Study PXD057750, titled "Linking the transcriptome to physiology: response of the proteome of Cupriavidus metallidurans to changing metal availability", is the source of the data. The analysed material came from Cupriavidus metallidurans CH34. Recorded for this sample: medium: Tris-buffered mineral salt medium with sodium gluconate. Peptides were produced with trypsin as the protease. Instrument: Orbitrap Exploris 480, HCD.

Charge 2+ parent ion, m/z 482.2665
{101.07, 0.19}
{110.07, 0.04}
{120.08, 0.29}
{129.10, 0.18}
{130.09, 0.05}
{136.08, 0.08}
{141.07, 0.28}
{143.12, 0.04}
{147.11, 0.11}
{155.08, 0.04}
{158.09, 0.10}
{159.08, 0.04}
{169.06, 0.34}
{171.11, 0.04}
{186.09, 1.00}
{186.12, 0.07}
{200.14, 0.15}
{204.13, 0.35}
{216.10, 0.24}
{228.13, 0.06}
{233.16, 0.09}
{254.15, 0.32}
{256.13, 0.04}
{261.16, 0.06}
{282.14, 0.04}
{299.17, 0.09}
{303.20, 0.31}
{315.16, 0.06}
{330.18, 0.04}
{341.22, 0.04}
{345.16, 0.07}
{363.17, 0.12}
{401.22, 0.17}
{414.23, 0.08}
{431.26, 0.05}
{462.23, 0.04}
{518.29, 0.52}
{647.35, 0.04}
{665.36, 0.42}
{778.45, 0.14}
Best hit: ANLFSQVGK
Confidence: very strong, 99%
Calculated monoisotopic mass: 962.5185 Da
Precursor mass error: -0.1 ppm
Backbone bonds with an ion: 7 of 8
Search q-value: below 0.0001
Order not fixed by the main ion series: A1-N2
Ions assigned: 101.07 -> immonium Q, 120.08 -> immonium F, 129.10 -> y1-H2O, 130.09 -> y1-NH3, 147.11 -> y1, 158.09 -> a2, 169.06 -> b2-NH3, 186.09 -> b2, 186.12 -> y2-H2O, 200.14 -> NL-CO internal, 204.13 -> y2, 216.10 -> SQ internal, 228.13 -> NL internal, 233.16 -> LF-CO internal, 261.16 -> LF internal, 282.14 -> b3-NH3, 299.17 -> b3, 303.20 -> y3, 315.16 -> SQV internal, 345.16 -> FSQ-H2O internal, 363.17 -> FSQ internal, 414.23 -> y4-NH3, 431.26 -> y4, 462.23 -> NLFS internal, 518.29 -> y5, 647.35 -> y6-H2O, 665.36 -> y6, 778.45 -> y7